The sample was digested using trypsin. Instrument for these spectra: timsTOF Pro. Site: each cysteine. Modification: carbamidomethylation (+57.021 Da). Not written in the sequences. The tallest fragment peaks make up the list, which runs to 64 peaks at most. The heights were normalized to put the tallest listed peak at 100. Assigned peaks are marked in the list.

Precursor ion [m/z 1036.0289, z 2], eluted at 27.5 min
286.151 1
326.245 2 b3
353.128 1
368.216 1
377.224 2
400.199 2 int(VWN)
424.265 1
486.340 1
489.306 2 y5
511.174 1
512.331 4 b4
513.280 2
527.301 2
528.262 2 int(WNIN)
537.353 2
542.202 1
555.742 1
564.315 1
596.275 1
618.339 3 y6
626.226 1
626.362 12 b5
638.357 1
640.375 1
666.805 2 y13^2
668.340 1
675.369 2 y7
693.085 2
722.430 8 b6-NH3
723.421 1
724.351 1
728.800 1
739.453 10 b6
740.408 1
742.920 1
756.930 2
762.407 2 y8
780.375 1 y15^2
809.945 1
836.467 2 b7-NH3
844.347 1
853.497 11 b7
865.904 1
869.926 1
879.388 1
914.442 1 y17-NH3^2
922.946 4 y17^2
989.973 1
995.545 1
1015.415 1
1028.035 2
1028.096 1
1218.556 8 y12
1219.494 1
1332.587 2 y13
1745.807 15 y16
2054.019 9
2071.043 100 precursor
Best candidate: LIVWNINPDDESGEIGTAK (0.99)
Molecular formula: C91H143N23O32
Theoretical neutral mass: 2070.0269 Da
Explained intensity: 77%
Protein match: Receptor for activated c kinase, putative (PBANKA_0703900, A0A509AJK0)
Protein positions: 46-64
Protein's organism: Plasmodium berghei
Precursor neutral mass: 2070.043 Da
Residues whose order the peaks leave open: P8-E11, I15-K19